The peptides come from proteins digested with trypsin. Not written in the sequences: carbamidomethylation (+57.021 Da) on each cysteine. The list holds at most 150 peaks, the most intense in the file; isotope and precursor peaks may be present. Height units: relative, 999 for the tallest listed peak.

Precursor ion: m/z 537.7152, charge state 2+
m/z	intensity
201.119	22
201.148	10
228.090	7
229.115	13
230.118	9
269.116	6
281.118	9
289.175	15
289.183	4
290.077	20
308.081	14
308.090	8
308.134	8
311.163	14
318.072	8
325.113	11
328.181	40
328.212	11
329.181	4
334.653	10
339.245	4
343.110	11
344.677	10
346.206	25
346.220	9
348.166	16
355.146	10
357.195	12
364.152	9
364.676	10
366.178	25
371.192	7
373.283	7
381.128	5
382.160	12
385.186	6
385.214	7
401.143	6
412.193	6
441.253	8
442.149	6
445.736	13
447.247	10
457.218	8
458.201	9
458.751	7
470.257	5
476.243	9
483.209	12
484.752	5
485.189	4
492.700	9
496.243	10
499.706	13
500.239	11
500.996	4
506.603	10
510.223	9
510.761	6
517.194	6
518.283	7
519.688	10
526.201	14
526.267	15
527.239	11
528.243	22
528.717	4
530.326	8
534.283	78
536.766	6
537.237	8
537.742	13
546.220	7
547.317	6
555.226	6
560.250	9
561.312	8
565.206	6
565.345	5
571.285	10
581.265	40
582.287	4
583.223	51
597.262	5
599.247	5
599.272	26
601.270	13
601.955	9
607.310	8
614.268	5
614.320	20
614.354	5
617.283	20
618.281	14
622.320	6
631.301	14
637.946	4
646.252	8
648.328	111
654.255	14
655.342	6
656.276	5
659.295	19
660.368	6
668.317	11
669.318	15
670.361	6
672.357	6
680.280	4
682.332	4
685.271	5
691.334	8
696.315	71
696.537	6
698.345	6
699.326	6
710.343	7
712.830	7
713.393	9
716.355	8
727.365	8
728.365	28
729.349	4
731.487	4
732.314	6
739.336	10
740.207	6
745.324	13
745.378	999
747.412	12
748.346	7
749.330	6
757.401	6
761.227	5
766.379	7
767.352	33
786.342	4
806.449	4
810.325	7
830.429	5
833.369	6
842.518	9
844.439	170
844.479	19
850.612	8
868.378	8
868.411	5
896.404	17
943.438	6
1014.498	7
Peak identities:
y2 +EC 308.090
b3 +HID 366.178
b4 +C 526.201
b5 +G 583.223
b6 +I 696.315
b7 +A 767.352
b8 +E 896.404
y2-H2O 290.077
b3-H2O 348.166
b7-H2O 749.330
a6 668.317
prec-H2O²⁺ 528.717
Possible peptides:
- HIDCGIAEC [0.80]